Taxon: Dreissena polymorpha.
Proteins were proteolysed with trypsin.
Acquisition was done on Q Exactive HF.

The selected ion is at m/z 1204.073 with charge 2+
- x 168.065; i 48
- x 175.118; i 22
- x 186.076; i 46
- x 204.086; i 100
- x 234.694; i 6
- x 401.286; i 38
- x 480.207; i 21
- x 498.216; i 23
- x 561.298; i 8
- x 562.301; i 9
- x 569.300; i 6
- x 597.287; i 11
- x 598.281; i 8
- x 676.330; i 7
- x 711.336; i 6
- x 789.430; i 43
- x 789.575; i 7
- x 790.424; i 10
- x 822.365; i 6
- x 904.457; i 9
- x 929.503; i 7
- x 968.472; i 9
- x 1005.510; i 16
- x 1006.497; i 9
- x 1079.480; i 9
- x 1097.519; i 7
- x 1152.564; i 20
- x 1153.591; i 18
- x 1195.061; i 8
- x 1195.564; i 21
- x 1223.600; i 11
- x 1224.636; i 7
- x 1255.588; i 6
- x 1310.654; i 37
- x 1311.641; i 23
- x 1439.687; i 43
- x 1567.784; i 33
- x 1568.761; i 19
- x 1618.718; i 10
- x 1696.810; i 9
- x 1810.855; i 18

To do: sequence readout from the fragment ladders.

For the precursor at m/z 1204.073 in charge state 2+, the neutral mass is 2406.131 Da.

y series, C-terminal residue first, counted from water plus a proton (19.018):
y1 175.118: +156.100 = R
y3 401.286: +226.168 = a mass that would fit L/I + L/I
y 789.430: +388.144 = a gap of unknown composition
y 904.457: +115.027 = D
y 1005.510: +101.053 = T
y 1152.564: +147.054 = F
y 1223.600: +71.036 = A
y 1439.687: +216.087 = a gap that fits D + T, or E + S (order open)
y 1567.784: +128.097 = K
y 1696.810: +129.026 = E
y 1810.855: +114.045 = N
Subtract the last y ion from the whole peptide (MH+): 596.28 = a gap of unknown composition

Stepping through the b ions from the N-terminus, beginning from a proton (1.007):
b 498.216: +497.209 = a gap of unknown composition
b 597.287: +99.071 = V
b 711.336: +114.049 = N
b 968.472: +257.136 = a gap that fits A + W, or E + K, or R + T (order open)
b 1097.519: +129.047 = E
b 1255.588: +158.069 = a gap that fits A + S, or G + T (order open)
b 1618.718: +363.130 = a gap of unknown composition

Joining the ladders at b 1097.519 and y 1223.600: 87.03 = S

These steps get as far as [497.209 Da]VNEKESAFTD[388.144 Da][226.168 Da]R, leaving the gaps open.

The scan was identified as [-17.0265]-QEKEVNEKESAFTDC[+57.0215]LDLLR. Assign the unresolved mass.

[-17.0265]-QEKE accounts for the 497.209 gap (calc. 497.212).
C[+57.0215]LD accounts for the 388.144 gap (calc. 388.142).
LL accounts for the 226.168 gap (calc. 226.168).
Its calculated mass is 2406.137 Da, and the precursor gives 2406.131.

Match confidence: 99%
Matched peaks:
175.12	y1
401.29	y3
480.21	b4-H2O
498.22	b4
597.29	b5
711.34	b6
789.43	y6
822.37	b7-H2O
904.46	y7
968.47	b8
1005.51	y8
1079.48	b9-H2O
1097.52	b9
1152.56	y9
1195.06	precursor-H2O²⁺
1195.56	precursor-NH3²⁺
1223.60	y10
1255.59	b11
1310.65	y11
1439.69	y12
1567.78	y13
1618.72	b14
1696.81	y14
1810.86	y15